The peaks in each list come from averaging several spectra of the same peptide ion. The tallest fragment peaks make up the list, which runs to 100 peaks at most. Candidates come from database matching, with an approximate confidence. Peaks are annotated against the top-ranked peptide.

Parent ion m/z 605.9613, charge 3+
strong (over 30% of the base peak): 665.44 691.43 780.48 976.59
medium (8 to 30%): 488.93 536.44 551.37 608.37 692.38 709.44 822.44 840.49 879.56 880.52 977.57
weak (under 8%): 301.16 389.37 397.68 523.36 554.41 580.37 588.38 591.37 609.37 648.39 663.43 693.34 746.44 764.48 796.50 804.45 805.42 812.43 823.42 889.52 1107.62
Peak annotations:
y3 +ITR 389.37
y4 +F 536.44
y5 +E 665.44
y6 +D 780.48
y7 +V 879.56
y8 +P 976.59
y8²⁺ 488.93
y9 +M 1107.62
y9²⁺ 554.41
b5 551.37
b6 +G 608.37
b7 +T 709.44
b8 +M 840.49
y5-NH3 648.39
b6-NH3 591.37
b7-H2O 691.43
b8-H2O 822.44
a5 523.36
b6 iso1 609.37
y7 iso1 880.52
y8 iso1 977.57
Candidates, best first:
1) HNGEIGTMPVDEFITR, 99%
Modifications: none | Monoisotopic mass: 1814.8621 Da

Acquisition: The sample was sourced from Zea mays. Frag. method: HCD. Expect fragment mass errors of up to 0.5 m/z.